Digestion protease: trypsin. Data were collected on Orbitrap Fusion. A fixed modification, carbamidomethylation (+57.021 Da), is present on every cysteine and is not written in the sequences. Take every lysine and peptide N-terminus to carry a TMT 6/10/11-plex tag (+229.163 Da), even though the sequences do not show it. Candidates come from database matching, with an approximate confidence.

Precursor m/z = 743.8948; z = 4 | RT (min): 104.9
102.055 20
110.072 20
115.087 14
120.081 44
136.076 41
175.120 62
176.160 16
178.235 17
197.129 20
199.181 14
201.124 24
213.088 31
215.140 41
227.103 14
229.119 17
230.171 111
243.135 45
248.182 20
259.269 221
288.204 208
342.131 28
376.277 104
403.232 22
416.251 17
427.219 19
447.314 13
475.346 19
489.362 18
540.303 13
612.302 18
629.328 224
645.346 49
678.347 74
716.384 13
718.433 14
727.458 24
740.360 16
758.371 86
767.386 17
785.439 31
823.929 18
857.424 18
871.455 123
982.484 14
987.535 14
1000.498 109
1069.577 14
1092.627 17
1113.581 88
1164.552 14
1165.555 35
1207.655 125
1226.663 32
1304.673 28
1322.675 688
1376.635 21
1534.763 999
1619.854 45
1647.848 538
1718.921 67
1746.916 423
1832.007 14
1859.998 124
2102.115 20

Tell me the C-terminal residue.
The residue is arginine (R).

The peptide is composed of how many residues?
Peptide length = 21 residues.

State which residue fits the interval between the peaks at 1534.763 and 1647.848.
Delta = 113.085; match: leucine or isoleucine (L/I) (residue mass 113.084).

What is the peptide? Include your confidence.
WFDGKDDPN[Deamidated]LVILEIEPEDIR [good]

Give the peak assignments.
[(1534.763, "b9"), (1322.675, "b7"), (1647.848, "b10"), (1746.916, "b11"), (629.328, "y5"), (288.204, "y2"), (1207.655, "b6"), (1859.998, "b12"), (871.455, "y7"), (230.171, "intact tag"), (1000.498, "y8"), (1113.581, "y9"), (758.371, "y6"), (678.347, "b3"), (1718.921, "a11"), (175.120, "y1"), (645.346, "int(DGKD)"), (243.135, "int(LE)"), (1619.854, "a10"), (120.081, "imm F"), (215.140, "int(LE-CO)"), (1226.663, "y10"), (213.088, "int(DP)"), (342.131, "int(PED)"), (1304.673, "b7-H2O"), (201.124, "int(N[Deamidated]L-CO)"), (403.232, "y3"), (2102.115, "b14"), (102.055, "imm E"), (612.302, "y5-NH3"), (229.119, "int(N[Deamidated]L)"), (416.251, "b1"), (1092.627, "b5"), (740.360, "y6-H2O"), (982.484, "y8-H2O"), (227.103, "int(EP)"), (1832.007, "a12")]

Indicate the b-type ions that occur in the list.
b1, b3, b5, b6, b7, b9, b10, b11, b12 and b14.

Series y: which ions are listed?
y1, y2, y3, y5, y6, y7, y8, y9 and y10.

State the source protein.
General stress protein 26 (ydaG, P80238), residues 106 to 126.

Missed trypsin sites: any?
1: after K5.